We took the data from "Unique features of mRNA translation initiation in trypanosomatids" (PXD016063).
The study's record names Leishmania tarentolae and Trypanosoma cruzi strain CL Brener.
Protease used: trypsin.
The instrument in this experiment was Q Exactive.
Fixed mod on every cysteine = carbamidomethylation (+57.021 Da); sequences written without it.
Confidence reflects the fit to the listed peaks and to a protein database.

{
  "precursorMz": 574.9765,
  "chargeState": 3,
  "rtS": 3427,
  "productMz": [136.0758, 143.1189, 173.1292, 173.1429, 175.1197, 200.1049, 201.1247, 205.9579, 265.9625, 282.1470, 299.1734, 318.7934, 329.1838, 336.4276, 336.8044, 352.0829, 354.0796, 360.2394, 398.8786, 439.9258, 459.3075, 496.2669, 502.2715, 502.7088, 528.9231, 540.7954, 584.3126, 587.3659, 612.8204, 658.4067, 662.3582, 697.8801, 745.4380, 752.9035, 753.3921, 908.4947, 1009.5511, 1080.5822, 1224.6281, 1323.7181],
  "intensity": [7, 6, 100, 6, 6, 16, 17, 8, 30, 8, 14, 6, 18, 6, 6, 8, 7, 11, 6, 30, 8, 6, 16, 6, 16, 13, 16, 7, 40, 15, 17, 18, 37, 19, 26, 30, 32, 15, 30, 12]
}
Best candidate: TVQAVGSATYSAQVGKR, almost certain, 99%
Molecular formula: C73H123N23O25
Theoretical neutral mass: 1721.9060 Da
Intensity explained: 76%
Backbone bonds with an ion: 14 of 16
Precursor neutral mass: 1721.908 Da
Residues whose order the peaks leave open: T1-V2, G15-K16
Explained peaks: 136.0758 imm(Y), 173.1292 a2+, 175.1197 y1+, 200.1049 int(QA), 201.1247 b2+, 299.1734 int(VQA), 329.1838 b3+, 360.2394 y3+, 459.3075 y4+, 496.2669 y9-H2O++, 540.7954 y10++, 584.3126 y11++, 587.3659 y5+, 612.8204 y12++, 658.4067 y6+, 662.3582 y13++, 697.8801 y14++, 745.4380 y7+, 752.9035 y15-H2O++, 753.3921 y15-NH3++, 908.4947 y8+, 1009.5511 y9+, 1080.5822 y10+, 1224.6281 y12+, 1323.7181 y13+